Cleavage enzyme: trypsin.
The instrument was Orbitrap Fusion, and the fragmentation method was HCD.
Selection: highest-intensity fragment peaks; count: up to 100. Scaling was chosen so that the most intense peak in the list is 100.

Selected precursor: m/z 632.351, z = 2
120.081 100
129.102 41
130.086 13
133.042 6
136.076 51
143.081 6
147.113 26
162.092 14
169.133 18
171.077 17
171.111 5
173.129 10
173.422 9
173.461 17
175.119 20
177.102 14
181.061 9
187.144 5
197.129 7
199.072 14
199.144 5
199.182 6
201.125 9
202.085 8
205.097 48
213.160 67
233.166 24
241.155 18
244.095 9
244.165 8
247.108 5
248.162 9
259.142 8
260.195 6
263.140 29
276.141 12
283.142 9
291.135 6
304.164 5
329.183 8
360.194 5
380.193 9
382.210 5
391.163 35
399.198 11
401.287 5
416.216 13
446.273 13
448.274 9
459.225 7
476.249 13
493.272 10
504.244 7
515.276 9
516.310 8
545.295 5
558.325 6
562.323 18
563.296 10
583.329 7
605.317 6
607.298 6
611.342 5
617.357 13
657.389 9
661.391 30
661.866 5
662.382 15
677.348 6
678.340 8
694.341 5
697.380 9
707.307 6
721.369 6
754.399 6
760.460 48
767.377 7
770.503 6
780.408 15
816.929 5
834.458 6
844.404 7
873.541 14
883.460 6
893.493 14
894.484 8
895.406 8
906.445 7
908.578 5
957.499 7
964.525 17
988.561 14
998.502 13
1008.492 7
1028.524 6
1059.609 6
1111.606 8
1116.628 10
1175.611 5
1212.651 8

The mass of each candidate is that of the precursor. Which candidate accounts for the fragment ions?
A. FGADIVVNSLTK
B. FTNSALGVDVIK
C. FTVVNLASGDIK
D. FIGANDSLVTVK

The answer is A, FGADIVVNSLTK.

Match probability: 99%
Labelled peaks:
* 120.081 = immonium F
* 760.460 = y(7)
* 205.097 = b(2)
* 129.102 = y(1)-H2O
* 391.163 = b(4)
* 661.391 = y(6)
* 147.113 = y(1)
* 562.323 = y(5)
* 177.102 = a(2)
* 988.561 = y(9)
* 873.541 = y(8)
* 476.249 = a(5)
* 130.086 = y(1)-NH3
* 416.216 = int. NSLT
* 1116.628 = y(11)
* 448.274 = y(4)
* 248.162 = y(2)
* 244.095 = int. GAD
* 504.244 = b(5)
* 1059.609 = y(10)
* 545.295 = y(5)-NH3